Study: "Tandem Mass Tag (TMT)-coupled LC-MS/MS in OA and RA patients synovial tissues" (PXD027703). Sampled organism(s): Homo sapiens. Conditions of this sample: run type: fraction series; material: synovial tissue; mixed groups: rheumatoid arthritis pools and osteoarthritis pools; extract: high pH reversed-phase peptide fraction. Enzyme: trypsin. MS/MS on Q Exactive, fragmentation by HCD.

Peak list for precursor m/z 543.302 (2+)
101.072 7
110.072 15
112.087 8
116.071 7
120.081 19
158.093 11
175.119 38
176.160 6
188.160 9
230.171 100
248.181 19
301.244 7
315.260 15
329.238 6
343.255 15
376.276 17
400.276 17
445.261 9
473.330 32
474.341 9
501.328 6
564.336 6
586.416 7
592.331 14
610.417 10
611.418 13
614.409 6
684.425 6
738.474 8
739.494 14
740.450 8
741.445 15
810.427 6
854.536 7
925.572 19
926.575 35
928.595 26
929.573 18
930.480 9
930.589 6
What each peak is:
m/z 112.09: Imm-R-NH3
m/z 120.08: Imm-F
m/z 158.09: y1-NH3
m/z 175.12: y1
m/z 230.17: intact tag
m/z 445.26: b2
m/z 564.34: a3
m/z 592.33: b3
m/z 810.43: b5
Interpretation: (tmt)-TNFFATR
Confidence: 0.95
Calculated monoisotopic mass: 1084.5868 Da | From protein: Carbonyl reductase [NADPH] 3 (CBR3, O75828) | Protein positions: 113-119 | Protein's organism: Homo sapiens | Measured neutral mass: 1084.589 Da | Order taken from the database: T1-N2, F4-A5